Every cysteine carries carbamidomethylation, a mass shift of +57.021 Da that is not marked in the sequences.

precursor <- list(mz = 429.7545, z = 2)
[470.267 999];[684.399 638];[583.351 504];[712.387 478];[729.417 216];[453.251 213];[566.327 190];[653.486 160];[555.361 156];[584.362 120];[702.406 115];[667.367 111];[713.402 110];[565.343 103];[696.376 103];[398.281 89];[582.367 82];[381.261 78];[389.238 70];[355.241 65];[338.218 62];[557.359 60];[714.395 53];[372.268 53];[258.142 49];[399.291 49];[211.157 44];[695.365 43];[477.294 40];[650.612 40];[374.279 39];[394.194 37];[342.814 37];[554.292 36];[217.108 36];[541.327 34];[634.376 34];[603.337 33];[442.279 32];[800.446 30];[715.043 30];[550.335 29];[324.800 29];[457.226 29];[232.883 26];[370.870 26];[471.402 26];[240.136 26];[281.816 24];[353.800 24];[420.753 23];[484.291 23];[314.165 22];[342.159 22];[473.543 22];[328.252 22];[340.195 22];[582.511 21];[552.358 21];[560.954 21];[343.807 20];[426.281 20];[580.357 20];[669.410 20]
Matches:
1. RVVDLEK, confident
Mods: none | Formula: C37H67N11O12 | Theoretical neutral mass: 857.4971 Da | Share of listed intensity explained: 60% | Cleavages seen: 6 of 6 | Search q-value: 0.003 | Order not fixed by the main ion series: none
Annotated peaks: 258.142 [y2-H2O]; 338.218 [b3-NH3]; 355.241 [b3]; 389.238 [y3]; 420.753 [precursor-H2O^2]; 453.251 [b4-NH3]; 457.226 [VDLE internal]; 470.267 [b4]; 565.343 [b5-H2O]; 566.327 [b5-NH3]; 583.351 [b5]; 603.337 [y5]; 684.399 [y6-H2O]; 695.365 [b6-NH3]; 702.406 [y6]; 712.387 [b6]

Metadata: enzyme=trypsin. The mass spectrometer was timsTOF Pro.